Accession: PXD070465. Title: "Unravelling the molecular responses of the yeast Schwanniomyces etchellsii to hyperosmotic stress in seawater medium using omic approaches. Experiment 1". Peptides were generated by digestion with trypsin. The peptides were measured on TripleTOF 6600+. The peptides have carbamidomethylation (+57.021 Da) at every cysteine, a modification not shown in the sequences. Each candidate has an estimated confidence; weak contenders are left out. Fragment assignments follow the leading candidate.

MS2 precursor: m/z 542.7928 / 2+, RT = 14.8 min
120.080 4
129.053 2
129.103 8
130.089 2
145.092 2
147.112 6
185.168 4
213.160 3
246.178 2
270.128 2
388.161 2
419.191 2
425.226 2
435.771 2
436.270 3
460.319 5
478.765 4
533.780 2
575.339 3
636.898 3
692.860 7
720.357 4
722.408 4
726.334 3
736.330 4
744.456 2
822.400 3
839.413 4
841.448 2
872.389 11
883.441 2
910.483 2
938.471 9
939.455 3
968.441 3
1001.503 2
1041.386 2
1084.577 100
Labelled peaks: 147.112 y1; 246.178 y2; 460.319 y4; 575.339 y5; 722.408 y6; 478.765 y8²⁺; 726.334 b7; 839.413 b8; 938.471 b9; 129.103 y1-H2O; 130.089 y1-NH3; 841.448 y7-H2O; 910.483 a9; 533.780 precursor-H2O²⁺; 1084.577 precursor; 120.080 imm. F
Possible peptides:
1. AGPHFDTLVK [very high]
Mods: none; Calculated mass: 1083.5713 Da; Explained intensity: 71%; Bond coverage: 7 of 9; Precursor neutral mass: 1083.571 Da; Stretches of unproven order: A1-G2, P3-H4